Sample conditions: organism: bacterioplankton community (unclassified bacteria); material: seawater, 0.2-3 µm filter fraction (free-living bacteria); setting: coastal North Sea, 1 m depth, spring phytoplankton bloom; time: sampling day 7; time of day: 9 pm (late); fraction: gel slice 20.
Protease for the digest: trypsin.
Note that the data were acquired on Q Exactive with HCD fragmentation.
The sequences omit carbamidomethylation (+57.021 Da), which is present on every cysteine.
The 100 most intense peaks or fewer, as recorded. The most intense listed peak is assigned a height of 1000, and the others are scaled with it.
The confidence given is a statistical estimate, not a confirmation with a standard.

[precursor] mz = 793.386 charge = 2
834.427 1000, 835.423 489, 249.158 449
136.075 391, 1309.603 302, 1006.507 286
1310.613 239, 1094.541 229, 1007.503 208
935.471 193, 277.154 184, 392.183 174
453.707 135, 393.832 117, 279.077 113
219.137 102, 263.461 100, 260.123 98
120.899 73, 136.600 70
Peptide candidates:
1. YLDTSATPGGWVYR (prob. 0.90)
Chemical formula: C73H104N18O22
Matched intensity: 81%
Bond coverage: 5 of 13
Precursor neutral mass: 1584.757 Da
Order not shown by the fragments: Y1-L2, T4-S5, P8-R14
Annotation: y7 834.427 | y8 935.471 | y9 1006.507 | y12 1309.603 | b2 277.154 | b3 392.183 | a2 249.158 | TSA internal 260.123 | Imm-Y 136.075 | y7 iso1 835.423 | y9 iso1 1007.503 | y12 iso1 1310.613